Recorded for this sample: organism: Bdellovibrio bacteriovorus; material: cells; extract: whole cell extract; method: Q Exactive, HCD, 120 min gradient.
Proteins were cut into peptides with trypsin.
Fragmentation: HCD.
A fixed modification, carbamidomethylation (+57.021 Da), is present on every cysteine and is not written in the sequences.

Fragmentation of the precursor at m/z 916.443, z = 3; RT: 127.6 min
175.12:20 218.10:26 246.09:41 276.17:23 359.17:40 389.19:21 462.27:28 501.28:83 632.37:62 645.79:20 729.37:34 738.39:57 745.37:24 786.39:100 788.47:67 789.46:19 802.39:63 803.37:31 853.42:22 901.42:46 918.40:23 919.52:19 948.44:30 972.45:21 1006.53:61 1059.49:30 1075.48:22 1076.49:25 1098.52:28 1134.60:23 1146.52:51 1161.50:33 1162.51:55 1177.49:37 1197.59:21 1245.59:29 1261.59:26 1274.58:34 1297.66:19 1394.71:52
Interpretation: NMITGAAQM(+15.99)DGAILVVSSADGPMPQTR - 0.95
Mods: oxidation on M9
Calculated monoisotopic mass: 2746.3088 Da
Bonds covered: 13 of 26
Protein: Elongation factor Tu (tuf, Q6MJ00)
Organism: Bdellovibrio bacteriovorus
Order not shown by the fragments: N1-M2, T4-A12, I13-V15, P22-M23, P24-Q25
Annotated peaks:
ion	m/z
y7	786.39
y4	501.28
y11	1146.52
y8	901.42
b2	246.09
b3	359.17
b12	1177.49
y6	729.37
y10	1059.49
y12	1245.59
a2	218.10
y2	276.17
y9	972.45
y1	175.12